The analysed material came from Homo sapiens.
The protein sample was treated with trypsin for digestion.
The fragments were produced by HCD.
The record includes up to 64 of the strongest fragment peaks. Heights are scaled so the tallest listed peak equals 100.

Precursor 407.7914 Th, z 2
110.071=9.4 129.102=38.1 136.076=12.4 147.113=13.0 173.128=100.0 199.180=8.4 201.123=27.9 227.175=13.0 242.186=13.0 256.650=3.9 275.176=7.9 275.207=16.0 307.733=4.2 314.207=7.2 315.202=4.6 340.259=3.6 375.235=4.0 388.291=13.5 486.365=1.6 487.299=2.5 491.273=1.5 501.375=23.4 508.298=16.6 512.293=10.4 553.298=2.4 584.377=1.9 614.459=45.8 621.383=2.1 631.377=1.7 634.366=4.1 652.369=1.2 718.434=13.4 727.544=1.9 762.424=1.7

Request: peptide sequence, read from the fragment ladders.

Precursor neutral mass is 813.568 Da (m/z 407.7914, charge state 2+).

Series: y; read from: C-terminus; start: water plus a proton (19.018):
y1 147.113: +128.095 = K
y2 275.207: +128.094 = K
y3 388.291: +113.084 = L/I
y4 501.375: +113.084 = L/I
y5 614.459: +113.084 = L/I
y6 727.544: +113.085 = L/I
MH+ exceeds the last y ion by 87.03, corresponding to S

b-ion ladder, read starting at the N-terminus, from a single proton (1.007):
b2 201.123: +200.116 = possibly L/I + S, or T + V (order not shown)
b3 314.207: +113.084 = L/I

It matches SLLLLKK, which is 813.569 Da by calculation. These steps cannot tell L from I.

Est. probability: 99%
Ion assignments:
y1-H2O 129.102
y1 147.113
a2 173.128
LL-CO internal 199.180
b2 201.123
LL internal 227.175
LK internal 242.186
y2 275.207
y5²⁺ 307.733
b3 314.207
LLL internal 340.259
y3 388.291
y4 501.375
y5 614.459
y6 727.544